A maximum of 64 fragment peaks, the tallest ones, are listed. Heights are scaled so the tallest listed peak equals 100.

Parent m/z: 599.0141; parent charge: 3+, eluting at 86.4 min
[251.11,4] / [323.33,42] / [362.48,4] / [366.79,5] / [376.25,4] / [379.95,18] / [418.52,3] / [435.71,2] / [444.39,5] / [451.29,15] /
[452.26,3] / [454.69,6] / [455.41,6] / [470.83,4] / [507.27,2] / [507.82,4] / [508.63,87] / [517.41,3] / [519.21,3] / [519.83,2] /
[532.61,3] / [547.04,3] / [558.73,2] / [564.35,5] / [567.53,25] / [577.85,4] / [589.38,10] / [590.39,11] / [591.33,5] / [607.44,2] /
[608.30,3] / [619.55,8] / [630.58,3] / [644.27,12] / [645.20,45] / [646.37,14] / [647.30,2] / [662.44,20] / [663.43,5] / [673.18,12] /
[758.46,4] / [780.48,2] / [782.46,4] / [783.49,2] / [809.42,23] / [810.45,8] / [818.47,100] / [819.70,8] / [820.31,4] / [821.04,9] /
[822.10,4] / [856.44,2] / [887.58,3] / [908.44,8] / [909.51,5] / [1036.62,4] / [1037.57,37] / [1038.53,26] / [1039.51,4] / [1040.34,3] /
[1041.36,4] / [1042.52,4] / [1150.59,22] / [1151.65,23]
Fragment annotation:
ion	m/z
y1 +K(+304.21)	451.29
y3 +HG	645.20
y3++	323.33
y4 +I	758.46
y4++	379.95
y5 +E	887.58
y5++	444.39
y7++ +FV	567.53
b3 +(+304.21)-LED	662.44
b4 +F	809.42
b5 +V	908.44
b5++	454.69
b6 +E	1037.57
b7 +I	1150.59
b9++ +HG	673.18
b8++ or b3-H2O	644.27
y1 isotope	452.26
y3 isotope	646.37
b3 isotope	663.43
b4 isotope	810.45
b5 isotope	909.51
b6 isotope	1038.53
Putative peptide: (+304.21)-LEDFVEIHGK(+304.21)
Confidence: 0.99
Modifications: a TMTpro tag on the N-terminus and a TMTpro tag on K10 | Calculated mass: 1794.0173 Da | Explained intensity: 49% | Bond coverage: 6 of 9 | Taxon: Mus musculus | Measured neutral mass: 1794.020 Da | Cleavage: one end was not made by the enzyme

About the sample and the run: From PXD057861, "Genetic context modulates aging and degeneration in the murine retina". Sample origin: Mus musculus. Recorded for this sample: material: retina; mixed conditions: nine mouse strains at 4, 12 and 18 months, both sexes, plus pooled carrier channel. Digestion: trypsin. The measurements used Orbitrap Eclipse as the mass spectrometer and CID for fragmentation. Low-resolution MS/MS; allow 0.5 m/z on fragment masses.